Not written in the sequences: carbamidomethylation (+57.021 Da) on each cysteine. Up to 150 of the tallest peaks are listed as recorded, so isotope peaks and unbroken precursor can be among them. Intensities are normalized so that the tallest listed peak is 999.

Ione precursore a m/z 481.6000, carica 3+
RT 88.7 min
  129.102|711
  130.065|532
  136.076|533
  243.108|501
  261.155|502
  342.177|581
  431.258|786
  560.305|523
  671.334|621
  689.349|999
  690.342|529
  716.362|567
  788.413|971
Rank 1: GANVLTVVEEGLNK [99%]
Cleavages seen: 7 of 13
Protein: Glutamine--fructose-6-phosphate aminotransferase [isomerizing] (glmS, Q8DTY0)
Protein positions: 540-553
Precursor neutral mass: 1441.778 Da
Residues the ladder does not order: G1-N3, L5-V7, G11-L12, N13-K14
Peak identities: 689.349 -> y6+, 788.413 -> y7+, 431.258 -> y4+, 129.102 -> y1-H2O+, 671.334 -> y6-H2O+, 342.177 -> b4+, 560.305 -> y5+, 261.155 -> y2+, 243.108 -> b3+

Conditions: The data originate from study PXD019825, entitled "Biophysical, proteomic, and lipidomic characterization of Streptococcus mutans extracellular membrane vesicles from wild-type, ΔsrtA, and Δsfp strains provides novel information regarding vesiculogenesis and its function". Organism of origin: Streptococcus mutans serotype C. Experimental condition: material: cytoplasmic membrane; medium: Terleckyj defined medium; genotype: sfp deletion. Enzymatic digestion was performed using trypsin. MS/MS acquired on Q Exactive HF.